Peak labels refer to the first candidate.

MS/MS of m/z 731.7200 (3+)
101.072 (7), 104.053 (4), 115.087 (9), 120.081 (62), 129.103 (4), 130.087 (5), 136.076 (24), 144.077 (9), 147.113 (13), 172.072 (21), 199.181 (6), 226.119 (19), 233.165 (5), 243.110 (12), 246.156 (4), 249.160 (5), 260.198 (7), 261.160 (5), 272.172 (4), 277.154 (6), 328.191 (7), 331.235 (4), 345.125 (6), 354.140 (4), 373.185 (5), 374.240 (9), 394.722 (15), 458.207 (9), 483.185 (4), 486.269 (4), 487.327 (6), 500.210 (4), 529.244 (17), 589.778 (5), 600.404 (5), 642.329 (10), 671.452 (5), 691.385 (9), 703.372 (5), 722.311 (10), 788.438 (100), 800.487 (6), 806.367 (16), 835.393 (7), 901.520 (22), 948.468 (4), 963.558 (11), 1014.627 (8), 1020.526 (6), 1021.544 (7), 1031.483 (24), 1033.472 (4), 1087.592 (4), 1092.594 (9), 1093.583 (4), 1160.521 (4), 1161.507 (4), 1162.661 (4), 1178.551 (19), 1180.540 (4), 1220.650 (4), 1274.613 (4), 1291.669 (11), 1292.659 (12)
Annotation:
- immonium Q, 101.072
- immonium F, 120.081
- y1-H2O+, 129.103
- y1-NH3+, 130.087
- immonium Y, 136.076
- int. GN-CO, 144.077
- y1+, 147.113
- int. GN, 172.072
- int. PQ, 226.119
- int. FI-CO, 233.165
- int. AGN, 243.110
- y2+, 260.198
- int. FI, 261.160
- y3+, 331.235
- int. PSC(+57.02), 345.125
- y7++, 394.722
- int. IPSC(+57.02), 458.207
- int. PQFI, 486.269
- int. PSC(+57.02)IA, 529.244
- int. PSC(+57.02)IAI, 642.329
- y6+, 691.385
- y7+, 788.438
- b8+, 806.367
- y8+, 901.520
- b10+, 1031.483
- b11+, 1178.551
- b12-NH3+, 1274.613
Sequence: LGYAGNTEPQFIIPSC(+57.02)IAIK as its M+1 isotope, 0.90
Chemical formula: C100H158N24O29S
Monoisotopic mass: 2191.1347 Da
Taxon: Homo sapiens
Precursor neutral mass: 2192.138 Da (M+1 peak)

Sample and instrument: The sample derives from Homo sapiens. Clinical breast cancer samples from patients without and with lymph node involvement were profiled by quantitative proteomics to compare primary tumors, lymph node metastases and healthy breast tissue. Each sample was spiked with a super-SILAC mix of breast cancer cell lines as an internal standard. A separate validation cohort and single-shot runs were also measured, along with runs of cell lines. Experimental condition: strain: MCF7; material: cell line. Protease: trypsin. Fragment ions were generated by HCD.